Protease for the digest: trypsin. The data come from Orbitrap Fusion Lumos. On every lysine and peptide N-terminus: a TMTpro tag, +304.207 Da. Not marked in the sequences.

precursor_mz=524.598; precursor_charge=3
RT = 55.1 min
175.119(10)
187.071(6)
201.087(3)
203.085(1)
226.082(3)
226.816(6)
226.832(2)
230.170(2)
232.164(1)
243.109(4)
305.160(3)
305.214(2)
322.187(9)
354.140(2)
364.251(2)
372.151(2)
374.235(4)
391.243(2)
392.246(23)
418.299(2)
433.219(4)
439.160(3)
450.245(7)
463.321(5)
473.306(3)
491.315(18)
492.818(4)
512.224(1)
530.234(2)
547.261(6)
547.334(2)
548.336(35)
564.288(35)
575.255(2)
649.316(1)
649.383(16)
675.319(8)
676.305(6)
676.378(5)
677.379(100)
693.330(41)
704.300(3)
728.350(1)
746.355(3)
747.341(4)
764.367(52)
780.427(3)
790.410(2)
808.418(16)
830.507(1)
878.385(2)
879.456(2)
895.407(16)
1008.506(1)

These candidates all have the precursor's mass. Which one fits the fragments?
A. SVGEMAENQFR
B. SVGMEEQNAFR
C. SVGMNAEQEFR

A = SVGEMAENQFR. Matches among the b and y ions: 14 for A, 7 for B and 5 for C.

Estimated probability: 99%
Assignments:
677.379,b4
764.367,y6
693.330,y5
564.288,y4
548.336,b3
392.246,b1
491.315,b2
895.407,y7
649.383,a4
808.418,b5
175.119,y1
322.187,y2
675.319,y5-H2O
450.245,y3
676.305,y5-NH3
547.261,y4-NH3
187.071,internal-GE
463.321,a2
747.341,y6-NH3
433.219,y3-NH3
243.109,internal-NQ
305.160,y2-NH3
746.355,y6-H2O
201.087,internal-AE
780.427,a5
473.306,b2-H2O
305.214,cleaved tag
879.456,b6
364.251,a1
354.140,internal-ENQ-H2O
790.410,b5-H2O
372.151,internal-ENQ
878.385,y7-NH3
203.085,internal-MA
1008.506,b7